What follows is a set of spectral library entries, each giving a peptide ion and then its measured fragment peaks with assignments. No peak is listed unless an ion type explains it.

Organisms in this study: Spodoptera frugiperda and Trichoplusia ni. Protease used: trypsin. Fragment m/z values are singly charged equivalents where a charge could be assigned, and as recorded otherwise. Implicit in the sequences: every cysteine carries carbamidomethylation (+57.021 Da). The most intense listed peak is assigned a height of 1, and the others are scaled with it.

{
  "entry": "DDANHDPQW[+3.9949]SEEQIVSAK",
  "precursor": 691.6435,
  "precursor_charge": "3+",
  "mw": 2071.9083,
  "peaks": [[110.07,0.17,"imm. H"],[129.10,0.23,"y1-H2O+"],[130.09,0.18,"y1-NH3+"],[147.11,0.37,"y1+"],[189.09,0.13,"int. SE-CO"],[203.07,0.31,"a2+"],[217.08,0.22,"int. SE"],[218.15,0.22,"y2+"],[226.12,0.18,"int. PQ"],[231.06,0.49,"b2+"],[240.10,0.11,"int. EQ-H2O"],[253.09,0.23,"int. HD"],[258.11,0.17,"int. EQ"],[305.18,0.93,"y3+"],[367.13,0.14,"int. NHD"],[404.25,0.53,"y4+"],[438.17,0.30,"b8-H2O++"],[474.18,0.13,"int. SEEQ"],[517.33,0.25,"y5+"],[525.20,0.11,"a5+"],[553.20,0.22,"b5+"],[645.39,0.19,"y6+"],[650.22,0.14,"b6-H2O+"],[651.20,0.18,"b6-NH3+"],[668.23,1.00,"b6+"],[765.28,0.22,"b7+"],[774.43,0.31,"y7+"],[893.34,0.28,"b8+"],[903.48,0.16,"y8+"],[990.51,0.38,"y9+"],[1152.43,0.10,"b10-H2O+"],[1162.57,0.14,"y10-H2O+"]]
}
Probability correct: 90%

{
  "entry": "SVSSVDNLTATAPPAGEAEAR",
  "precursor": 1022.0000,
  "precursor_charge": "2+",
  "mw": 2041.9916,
  "peaks": [[343.16,0.09,"b4-H2O+"],[446.24,0.07,"y4+"],[800.39,0.07,"y8+"],[802.39,0.05,"b8+"],[880.41,0.10,"y9-NH3+"],[897.44,1.00,"y9+"],[968.48,0.26,"y10+"],[1069.53,0.28,"y11+"],[1140.56,0.26,"y12+"],[1241.61,0.42,"y13+"],[1354.69,0.06,"y14+"],[1583.76,0.07,"y16+"]]
}
Probability correct: 99%